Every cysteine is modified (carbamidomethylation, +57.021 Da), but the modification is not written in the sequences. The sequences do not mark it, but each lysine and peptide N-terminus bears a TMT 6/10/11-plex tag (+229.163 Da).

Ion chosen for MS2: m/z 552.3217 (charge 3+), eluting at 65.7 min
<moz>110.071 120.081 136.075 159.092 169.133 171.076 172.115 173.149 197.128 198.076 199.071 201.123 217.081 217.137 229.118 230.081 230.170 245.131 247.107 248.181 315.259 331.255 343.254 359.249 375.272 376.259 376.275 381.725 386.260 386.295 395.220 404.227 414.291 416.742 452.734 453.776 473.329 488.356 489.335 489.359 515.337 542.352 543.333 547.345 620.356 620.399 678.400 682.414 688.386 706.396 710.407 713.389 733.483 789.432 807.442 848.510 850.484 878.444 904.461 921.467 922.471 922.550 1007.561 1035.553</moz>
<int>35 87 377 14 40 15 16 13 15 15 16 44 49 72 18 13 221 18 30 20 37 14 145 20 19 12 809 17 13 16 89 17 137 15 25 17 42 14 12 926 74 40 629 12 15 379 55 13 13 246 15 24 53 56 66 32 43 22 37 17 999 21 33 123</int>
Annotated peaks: y1 376.275; y2 489.359; y3 620.399; y4 733.483; y5 848.510; b1 343.254; b2 414.291; b3 543.333; b4 706.396; b5 807.442; b6 922.471; b7 1035.553; y1-NH3 359.249; b4-H2O 688.386; b5-H2O 789.432; b6-H2O 904.461; a1 315.259; a2 386.295; a3 515.337; a4 678.400; a7 1007.561; internal-TD-H2O 199.071; internal-DL-CO 201.123; internal-TD 217.081; internal-LM-CO 217.137; internal-DL 229.118; internal-LM 245.131; imm Y 136.075; whole tag 230.170
Best match: LAEYTDLMLK [confident, 99%]
Modifications: only the fixed ones
Monoisotopic mass: 1653.9417 Da
Matched intensity: 87%
Bonds covered: 9 of 9
Organism: Mus musculus
Order taken from the database: none

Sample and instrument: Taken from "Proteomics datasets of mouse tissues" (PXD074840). Organism: Mus musculus. The sample: strain: C57BL/6N; sex: male and female mixed in TMT set. Peptides were generated by digestion with trypsin. Instrument = Orbitrap Exploris 240; fragmentation = HCD.